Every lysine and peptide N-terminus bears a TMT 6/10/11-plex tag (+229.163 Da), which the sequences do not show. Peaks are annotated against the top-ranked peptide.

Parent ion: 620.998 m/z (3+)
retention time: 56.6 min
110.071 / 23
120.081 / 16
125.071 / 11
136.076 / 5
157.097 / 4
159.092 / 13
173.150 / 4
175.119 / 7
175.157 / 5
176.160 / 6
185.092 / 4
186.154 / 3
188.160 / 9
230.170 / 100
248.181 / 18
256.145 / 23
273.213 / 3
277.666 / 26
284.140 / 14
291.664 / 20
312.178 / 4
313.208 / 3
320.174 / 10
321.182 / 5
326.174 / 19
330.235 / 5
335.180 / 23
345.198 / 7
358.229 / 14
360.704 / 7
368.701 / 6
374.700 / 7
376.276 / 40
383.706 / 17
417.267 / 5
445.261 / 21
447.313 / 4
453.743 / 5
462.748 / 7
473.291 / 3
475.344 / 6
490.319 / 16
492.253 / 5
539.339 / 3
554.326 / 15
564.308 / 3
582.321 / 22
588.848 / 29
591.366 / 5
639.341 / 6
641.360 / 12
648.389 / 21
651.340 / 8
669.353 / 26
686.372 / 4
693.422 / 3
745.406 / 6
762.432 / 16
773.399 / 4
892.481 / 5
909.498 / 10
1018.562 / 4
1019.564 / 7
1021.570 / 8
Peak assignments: y1 +K (376.276); y2 +N (490.319); y3 +T (591.366); y4 +G (648.389); y5 +N (762.432); y6 +F (909.498); b1 +Q (358.229); b2 +S (445.261); b3 +H (582.321); b3^2 (291.664); b4 +S (669.353); b4^2 (335.180); b5^2 +P (383.706); y2-NH3 (473.291); y5-NH3 (745.406); y6-NH3 (892.481); b3-H2O (564.308); b4-H2O (651.340); b4-H2O^2 (326.174); b5-H2O^2 (374.700); a1 (330.235); a2 (417.267); a3 (554.326); a4 (641.360); internal SP-CO (157.097); internal SP (185.092); internal PW-CO (256.145); internal PW (284.140); H immonium (110.071); F immonium (120.081); W immonium (159.092); tag ion (230.170)
Proposed sequence: QSHSPWFNGTNK
Estimated probability: 0.99
Mods: only the fixed ones; Formula: C78[13C]8H127N21[15N]2O23; Matched intensity: 69%; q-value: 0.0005; Organism: Homo sapiens

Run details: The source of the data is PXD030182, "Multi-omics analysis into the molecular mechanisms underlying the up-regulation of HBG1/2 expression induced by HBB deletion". This sample is of Homo sapiens origin. The study asks how homozygous knockout of HBB in the human erythroid progenitor cell line HUDEP2 leads to up-regulation of HBG1/2 (fetal globin). Wild-type and HBB-knockout cells (three biological replicates each) were compared by ATAC-seq, RNA-seq, TMT-labelled proteomics and TiO2-enriched phosphoproteomics. Proteolysis: trypsin. The spectra come from LTQ Orbitrap, and fragmentation was by HCD.